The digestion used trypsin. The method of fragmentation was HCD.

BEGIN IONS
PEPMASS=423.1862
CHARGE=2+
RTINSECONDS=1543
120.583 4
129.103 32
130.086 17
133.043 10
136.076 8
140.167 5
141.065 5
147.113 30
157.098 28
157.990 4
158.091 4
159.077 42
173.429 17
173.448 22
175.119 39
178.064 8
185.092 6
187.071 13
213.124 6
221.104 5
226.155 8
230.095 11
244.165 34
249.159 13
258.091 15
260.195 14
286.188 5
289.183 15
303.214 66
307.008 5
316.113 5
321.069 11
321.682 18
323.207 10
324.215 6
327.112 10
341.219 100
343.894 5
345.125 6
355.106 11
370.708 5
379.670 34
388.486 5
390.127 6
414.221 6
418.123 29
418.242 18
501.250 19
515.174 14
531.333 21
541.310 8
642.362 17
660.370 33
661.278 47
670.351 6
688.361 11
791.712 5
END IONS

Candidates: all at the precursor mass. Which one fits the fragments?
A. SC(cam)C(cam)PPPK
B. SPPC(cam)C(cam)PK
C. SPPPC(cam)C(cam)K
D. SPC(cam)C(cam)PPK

D, that is, SPC(cam)C(cam)PPK. How many b and y ions does each candidate match? 4 for A, 5 for B, 4 for C and 8 for D.

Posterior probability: 0.99
Peak identities: y3 (341.219); y5 (661.278); y6++ (379.670); y2 (244.165); y1-H2O (129.103); y1 (147.113); internal-PC(cam)C(cam) (418.123); a2 (157.098); y4 (501.250); y1-NH3 (130.086); internal-PC(cam)C(cam)P (515.174); imm(C(cam)) (133.043); y3-H2O (323.207); b3-H2O (327.112); y2-H2O (226.155); b2 (185.092); b3 (345.125)